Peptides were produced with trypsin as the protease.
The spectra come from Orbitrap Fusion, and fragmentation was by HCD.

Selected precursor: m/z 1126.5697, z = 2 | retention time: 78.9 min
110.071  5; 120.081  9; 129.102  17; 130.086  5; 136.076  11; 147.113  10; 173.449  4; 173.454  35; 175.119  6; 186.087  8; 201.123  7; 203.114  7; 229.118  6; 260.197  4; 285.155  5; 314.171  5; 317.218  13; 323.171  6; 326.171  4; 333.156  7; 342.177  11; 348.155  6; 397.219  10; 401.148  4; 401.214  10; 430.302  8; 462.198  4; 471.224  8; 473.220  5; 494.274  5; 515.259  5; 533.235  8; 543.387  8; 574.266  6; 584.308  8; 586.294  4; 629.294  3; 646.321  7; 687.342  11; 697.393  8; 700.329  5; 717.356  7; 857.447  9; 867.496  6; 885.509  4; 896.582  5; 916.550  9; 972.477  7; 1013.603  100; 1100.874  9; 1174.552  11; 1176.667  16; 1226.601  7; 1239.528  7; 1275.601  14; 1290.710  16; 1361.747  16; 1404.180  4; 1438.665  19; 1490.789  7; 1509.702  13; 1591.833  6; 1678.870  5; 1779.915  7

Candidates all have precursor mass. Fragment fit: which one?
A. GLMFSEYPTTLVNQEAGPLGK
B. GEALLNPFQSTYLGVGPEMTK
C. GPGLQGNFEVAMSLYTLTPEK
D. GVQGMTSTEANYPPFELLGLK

D, peptide GVQGMTSTEANYPPFELLGLK.

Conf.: secure
Peak identities: y9 (1013.603), a2 (129.102), y12 (1361.747), y10 (1176.667), y11 (1290.710), y3 (317.218), Imm-Y (136.076), b4 (342.177), y1 (147.113), Imm-F (120.081), y8 (916.550), PPFELL internal (697.393), y5 (543.387), QG internal (186.087), PPFEL internal (584.308), PPFE internal (471.224), y4 (430.302), y13 (1490.789), b12 (1239.528), y16 (1779.915), b6 (574.266), y14 (1591.833), y15 (1678.870), y1-NH3 (130.086), b5 (473.220), b3 (285.155), y2 (260.197)